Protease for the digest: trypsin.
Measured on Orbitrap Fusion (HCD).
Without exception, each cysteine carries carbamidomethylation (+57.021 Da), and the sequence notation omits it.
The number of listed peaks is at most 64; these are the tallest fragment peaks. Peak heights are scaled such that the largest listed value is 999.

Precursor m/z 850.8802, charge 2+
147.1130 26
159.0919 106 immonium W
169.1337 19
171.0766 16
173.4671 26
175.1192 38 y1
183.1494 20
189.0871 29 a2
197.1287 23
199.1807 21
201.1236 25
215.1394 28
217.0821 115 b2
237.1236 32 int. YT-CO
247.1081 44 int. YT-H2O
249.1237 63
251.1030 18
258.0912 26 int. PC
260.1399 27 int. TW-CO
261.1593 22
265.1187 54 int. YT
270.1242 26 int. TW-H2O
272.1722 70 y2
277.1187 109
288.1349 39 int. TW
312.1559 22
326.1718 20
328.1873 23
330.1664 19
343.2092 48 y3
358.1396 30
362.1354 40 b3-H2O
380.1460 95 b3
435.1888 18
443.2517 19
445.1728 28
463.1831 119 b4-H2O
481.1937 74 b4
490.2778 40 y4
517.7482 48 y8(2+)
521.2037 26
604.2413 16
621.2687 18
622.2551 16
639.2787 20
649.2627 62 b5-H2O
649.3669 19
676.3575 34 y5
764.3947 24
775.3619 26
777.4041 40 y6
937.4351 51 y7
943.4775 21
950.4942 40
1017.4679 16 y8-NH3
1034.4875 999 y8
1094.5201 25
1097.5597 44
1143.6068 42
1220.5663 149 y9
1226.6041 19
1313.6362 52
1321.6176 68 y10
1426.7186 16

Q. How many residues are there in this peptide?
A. Number of residues: 13.

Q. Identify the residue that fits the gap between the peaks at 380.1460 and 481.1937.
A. The step is 101.0477; threonine (T) has residue mass 101.0477 and matches it.

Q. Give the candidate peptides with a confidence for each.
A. TDYTWPCTWFAPR [confident]

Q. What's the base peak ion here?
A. m/z 1034.4875 is labelled y8, which refers to the last 8 residues (PCTWFAPR), charge 1+.